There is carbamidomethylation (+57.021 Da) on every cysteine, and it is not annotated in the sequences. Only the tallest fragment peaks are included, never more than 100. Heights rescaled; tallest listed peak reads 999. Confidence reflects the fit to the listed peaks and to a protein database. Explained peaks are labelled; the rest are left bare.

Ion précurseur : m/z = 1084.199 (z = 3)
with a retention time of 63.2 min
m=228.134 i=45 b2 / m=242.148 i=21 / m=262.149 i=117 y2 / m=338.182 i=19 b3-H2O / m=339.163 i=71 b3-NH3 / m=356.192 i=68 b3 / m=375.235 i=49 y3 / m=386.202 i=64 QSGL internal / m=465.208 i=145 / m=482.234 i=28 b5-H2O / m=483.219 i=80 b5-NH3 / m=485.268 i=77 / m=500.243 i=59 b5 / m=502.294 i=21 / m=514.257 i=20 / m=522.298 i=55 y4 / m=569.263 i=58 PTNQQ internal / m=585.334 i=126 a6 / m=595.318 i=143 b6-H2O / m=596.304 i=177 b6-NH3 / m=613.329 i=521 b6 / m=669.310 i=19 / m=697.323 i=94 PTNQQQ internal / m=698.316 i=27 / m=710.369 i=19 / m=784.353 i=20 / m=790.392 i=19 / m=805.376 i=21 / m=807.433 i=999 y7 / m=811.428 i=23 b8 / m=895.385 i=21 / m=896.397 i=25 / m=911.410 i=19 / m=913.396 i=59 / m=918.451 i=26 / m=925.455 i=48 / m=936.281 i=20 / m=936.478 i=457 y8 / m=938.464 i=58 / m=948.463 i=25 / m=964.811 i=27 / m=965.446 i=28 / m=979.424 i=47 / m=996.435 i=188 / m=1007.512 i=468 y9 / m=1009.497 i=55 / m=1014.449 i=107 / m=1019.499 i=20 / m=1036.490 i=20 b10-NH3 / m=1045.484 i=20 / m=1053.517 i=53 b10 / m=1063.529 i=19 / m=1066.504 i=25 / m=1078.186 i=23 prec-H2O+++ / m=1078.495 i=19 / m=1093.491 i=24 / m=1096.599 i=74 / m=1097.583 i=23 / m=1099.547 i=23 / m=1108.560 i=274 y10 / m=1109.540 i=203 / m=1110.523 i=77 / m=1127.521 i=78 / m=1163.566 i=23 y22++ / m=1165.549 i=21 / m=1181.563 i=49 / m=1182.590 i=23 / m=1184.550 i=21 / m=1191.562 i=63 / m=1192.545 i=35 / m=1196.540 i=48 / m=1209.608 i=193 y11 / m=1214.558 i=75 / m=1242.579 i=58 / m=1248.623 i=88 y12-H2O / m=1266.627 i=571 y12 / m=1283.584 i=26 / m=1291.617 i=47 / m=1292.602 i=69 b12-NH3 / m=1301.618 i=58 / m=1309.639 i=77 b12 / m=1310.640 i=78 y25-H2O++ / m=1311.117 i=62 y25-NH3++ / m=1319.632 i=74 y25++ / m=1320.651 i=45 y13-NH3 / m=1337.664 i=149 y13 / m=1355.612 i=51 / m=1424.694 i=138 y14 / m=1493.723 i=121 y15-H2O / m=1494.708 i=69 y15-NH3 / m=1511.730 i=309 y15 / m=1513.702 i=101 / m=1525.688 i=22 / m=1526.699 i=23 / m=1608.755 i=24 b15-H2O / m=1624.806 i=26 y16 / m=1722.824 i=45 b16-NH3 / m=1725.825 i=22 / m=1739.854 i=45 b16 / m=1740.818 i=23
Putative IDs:
* QVQSGLPTNQQQSETISSAGTTAEPSTFISR (confidence 0.99)
Mods: none
Chemical formula: C135H220N40O53
Matched intensity: 71%
Precursor neutral mass: 3249.575 Da

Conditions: Sampled organism(s): Nasonia vitripennis. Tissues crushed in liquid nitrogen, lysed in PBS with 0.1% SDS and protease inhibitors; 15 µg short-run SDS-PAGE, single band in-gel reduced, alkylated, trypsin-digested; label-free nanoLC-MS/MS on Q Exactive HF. enzyme=trypsin. The spectra were recorded on Q Exactive HF.